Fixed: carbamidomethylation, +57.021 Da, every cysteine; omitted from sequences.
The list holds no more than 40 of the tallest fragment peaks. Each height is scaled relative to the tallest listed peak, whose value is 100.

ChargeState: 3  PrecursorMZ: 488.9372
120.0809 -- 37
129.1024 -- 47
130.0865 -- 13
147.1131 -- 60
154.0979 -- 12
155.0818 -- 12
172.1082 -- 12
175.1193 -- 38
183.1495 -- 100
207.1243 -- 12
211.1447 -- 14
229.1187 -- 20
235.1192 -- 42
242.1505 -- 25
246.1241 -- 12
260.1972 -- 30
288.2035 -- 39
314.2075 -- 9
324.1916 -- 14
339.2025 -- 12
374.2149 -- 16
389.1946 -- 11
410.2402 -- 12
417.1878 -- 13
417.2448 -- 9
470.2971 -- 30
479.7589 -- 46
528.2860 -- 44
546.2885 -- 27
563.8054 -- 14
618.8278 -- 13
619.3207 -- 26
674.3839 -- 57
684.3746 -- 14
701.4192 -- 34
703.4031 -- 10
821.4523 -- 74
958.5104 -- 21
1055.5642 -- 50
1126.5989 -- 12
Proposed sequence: PIQAPHFKEELR
Posterior probability: 0.99
Theoretical neutral mass: 1463.7885 Da; Share of listed intensity explained: 68%; Bonds covered: 11 of 11; Species: Homo sapiens
Assigned peaks:
120.0809 -- 37 [Imm-F]
129.1024 -- 47 [n/a]
130.0865 -- 13 [n/a]
147.1131 -- 60 [n/a]
154.0979 -- 12 [n/a]
155.0818 -- 12 [n/a]
172.1082 -- 12 [n/a]
175.1193 -- 38 [y1]
183.1495 -- 100 [a2]
207.1243 -- 12 [internal PH-CO]
211.1447 -- 14 [b2]
229.1187 -- 20 [n/a]
235.1192 -- 42 [internal PH]
242.1505 -- 25 [internal IQ]
246.1241 -- 12 [n/a]
260.1972 -- 30 [n/a]
288.2035 -- 39 [y2]
314.2075 -- 9 [n/a]
324.1916 -- 14 [n/a]
339.2025 -- 12 [b3]
374.2149 -- 16 [n/a]
389.1946 -- 11 [n/a]
410.2402 -- 12 [b4]
417.1878 -- 13 [n/a]
417.2448 -- 9 [y3]
470.2971 -- 30 [n/a]
479.7589 -- 46 [y7++]
528.2860 -- 44 [y8++]
546.2885 -- 27 [y4]
563.8054 -- 14 [y9++]
618.8278 -- 13 [y10-H2O++]
619.3207 -- 26 [y10-NH3++]
674.3839 -- 57 [y5]
684.3746 -- 14 [y11++]
701.4192 -- 34 [n/a]
703.4031 -- 10 [n/a]
821.4523 -- 74 [y6]
958.5104 -- 21 [y7]
1055.5642 -- 50 [y8]
1126.5989 -- 12 [y9]

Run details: The specimen is from Homo sapiens. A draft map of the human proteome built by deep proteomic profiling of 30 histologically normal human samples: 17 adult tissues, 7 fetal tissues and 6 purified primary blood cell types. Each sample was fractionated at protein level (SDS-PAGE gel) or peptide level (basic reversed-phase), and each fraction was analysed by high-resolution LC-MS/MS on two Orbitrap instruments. Conditions of this sample: clinical group: histologically normal; time: fetal; material: heart; extract: basic reversed-phase peptide fractionation; method: basic reversed-phase fractionation, LTQ Orbitrap Elite; fraction: 18. Fragmentation by HCD.